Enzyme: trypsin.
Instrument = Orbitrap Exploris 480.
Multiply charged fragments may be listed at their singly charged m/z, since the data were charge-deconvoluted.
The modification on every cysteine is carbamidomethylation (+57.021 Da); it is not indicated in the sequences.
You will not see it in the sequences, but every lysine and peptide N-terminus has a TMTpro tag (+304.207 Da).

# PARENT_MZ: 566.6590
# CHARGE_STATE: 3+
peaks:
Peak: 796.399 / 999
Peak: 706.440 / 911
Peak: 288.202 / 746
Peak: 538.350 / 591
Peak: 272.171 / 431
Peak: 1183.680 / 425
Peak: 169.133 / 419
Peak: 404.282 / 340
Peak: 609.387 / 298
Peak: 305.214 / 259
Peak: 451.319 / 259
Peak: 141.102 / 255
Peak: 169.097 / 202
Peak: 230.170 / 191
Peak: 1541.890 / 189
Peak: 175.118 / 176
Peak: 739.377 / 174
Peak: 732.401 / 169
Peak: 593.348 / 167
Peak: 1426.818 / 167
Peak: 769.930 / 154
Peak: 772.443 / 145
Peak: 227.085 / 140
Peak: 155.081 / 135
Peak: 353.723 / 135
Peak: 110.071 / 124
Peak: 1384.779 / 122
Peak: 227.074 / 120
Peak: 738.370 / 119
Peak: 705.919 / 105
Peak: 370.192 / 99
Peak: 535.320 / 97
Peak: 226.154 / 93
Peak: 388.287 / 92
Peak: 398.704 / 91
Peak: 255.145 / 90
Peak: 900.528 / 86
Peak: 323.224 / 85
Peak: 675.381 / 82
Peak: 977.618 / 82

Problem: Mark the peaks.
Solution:
- 451.319: y1 +K
- 538.350: y2 +S
- 609.387: y3 +A
- 706.440: y4 +P
- 353.723: y4^2
- 404.282: b1 +V
- 535.320: b2 +M
- 739.377: b4 +GM[Oxidation]
- 796.399: b5 +G
- 675.381: b4-64
- 732.401: b5-64
- 305.214: cleaved tag

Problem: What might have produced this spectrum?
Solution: VMGM[Oxidation]GPVPASK
ID confidence: good